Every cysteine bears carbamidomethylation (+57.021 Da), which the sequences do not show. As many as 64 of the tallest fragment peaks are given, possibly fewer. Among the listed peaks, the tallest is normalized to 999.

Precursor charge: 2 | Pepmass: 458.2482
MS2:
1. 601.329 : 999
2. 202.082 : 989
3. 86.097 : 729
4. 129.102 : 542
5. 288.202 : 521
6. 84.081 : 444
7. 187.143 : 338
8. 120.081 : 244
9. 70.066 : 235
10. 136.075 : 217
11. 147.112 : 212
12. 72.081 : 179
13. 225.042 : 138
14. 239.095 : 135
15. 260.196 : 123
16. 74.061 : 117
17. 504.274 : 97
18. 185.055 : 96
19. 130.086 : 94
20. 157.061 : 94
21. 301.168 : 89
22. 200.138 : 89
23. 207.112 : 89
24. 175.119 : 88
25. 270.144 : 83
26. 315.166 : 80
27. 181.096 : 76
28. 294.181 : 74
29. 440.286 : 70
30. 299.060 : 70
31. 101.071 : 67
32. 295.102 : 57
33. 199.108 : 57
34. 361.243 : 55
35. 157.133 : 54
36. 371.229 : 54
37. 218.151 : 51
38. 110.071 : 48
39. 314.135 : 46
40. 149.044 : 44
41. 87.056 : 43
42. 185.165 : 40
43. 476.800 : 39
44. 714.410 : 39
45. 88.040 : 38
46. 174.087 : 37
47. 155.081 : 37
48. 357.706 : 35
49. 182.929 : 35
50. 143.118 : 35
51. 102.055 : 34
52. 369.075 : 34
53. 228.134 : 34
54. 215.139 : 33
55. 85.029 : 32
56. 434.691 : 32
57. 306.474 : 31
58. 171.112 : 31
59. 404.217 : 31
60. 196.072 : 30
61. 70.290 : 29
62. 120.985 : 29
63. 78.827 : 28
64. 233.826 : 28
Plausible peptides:
1) SNLPTDIR (0.98)
Molecular formula: C38H66N12O14
Share of listed intensity explained: 52%
Cleavages seen: 5 of 7
Source protein: Candidate alpha-L-fucosidase Glycoside hydrolase family 95 (Fjoh_3112, A5FF87)
Protein positions: 337-344
Taxon: Flavobacterium johnsoniae
Residues whose order the peaks leave open: S1-N2, T5-D6
Marked peaks: 70.066 (immonium P); 74.061 (immonium T); 86.097 (immonium L/I); 87.056 (immonium N); 88.040 (immonium D); 171.112 (PT-CO internal); 174.087 (a2); 175.119 (y1); 181.096 (PT-H2O internal); 185.055 (b2-NH3); 199.108 (PT internal); 200.138 (NL-CO internal); 202.082 (b2); 228.134 (NL internal); 288.202 (y2); 301.168 (y5^2); 314.135 (PTD internal); 315.166 (b3); 357.706 (y6^2); 504.274 (y4); 601.329 (y5); 714.410 (y6)

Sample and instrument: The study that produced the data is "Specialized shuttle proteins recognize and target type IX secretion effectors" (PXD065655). Organism(s): Flavobacterium johnsoniae. Sample details: strain: CJ1827 (streptomycin-resistant derivative of ATCC 17061); material: cell lysate; medium: Casitone Yeast Extract (CYE); extract: anti-GFP co-immunoprecipitation after DSSO cross-linking. Protein digestion was performed with trypsin. Measurements were performed with Q Exactive Plus as the instrument. Where isotope peaks gave a fragment's charge, it was converted to its singly charged m/z.